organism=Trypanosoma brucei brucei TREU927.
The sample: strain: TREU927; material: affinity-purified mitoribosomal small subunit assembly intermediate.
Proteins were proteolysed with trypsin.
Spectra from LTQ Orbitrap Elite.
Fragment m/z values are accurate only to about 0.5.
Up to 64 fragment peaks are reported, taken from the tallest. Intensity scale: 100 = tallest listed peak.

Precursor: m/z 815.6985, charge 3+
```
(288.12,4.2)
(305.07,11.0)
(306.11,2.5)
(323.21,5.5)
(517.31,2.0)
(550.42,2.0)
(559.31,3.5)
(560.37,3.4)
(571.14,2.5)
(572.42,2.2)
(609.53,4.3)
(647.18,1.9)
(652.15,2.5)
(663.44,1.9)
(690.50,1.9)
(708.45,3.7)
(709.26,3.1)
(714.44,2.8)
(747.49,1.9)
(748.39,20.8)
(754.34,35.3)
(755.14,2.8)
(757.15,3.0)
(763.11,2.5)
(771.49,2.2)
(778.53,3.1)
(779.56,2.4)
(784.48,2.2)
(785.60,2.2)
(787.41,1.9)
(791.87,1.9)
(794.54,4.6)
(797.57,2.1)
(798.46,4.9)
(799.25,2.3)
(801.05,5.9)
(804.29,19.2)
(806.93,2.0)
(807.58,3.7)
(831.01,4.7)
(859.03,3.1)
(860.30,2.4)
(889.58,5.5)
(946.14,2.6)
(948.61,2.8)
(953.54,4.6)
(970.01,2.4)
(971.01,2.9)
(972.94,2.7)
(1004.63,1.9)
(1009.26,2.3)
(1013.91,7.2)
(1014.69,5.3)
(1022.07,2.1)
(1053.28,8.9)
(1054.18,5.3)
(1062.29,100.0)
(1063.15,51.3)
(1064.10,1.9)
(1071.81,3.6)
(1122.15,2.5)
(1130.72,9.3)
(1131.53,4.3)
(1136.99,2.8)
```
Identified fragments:
mz,ion
550.42,y4
663.44,y5
889.58,y7
970.01,y16 2+
1062.29,y18 2+
1130.72,y19 2+
323.21,b3
807.58,b7
948.61,b17 2+
1022.07,b18 2+
1053.28,y18-H2O 2+
748.39,y19-H2O 3+
305.07,b3-H2O
754.34,y13 2+ or y19 3+
ID: GQHPSYDMVYAGPMPEIFPMR with a sodium ion in place of a proton (+21.982 Da) (unlocalised) 90%
Source protein: Uncharacterized protein (Tb11.02.3180, Q385L8)
Residues: 766-786
Species: Trypanosoma brucei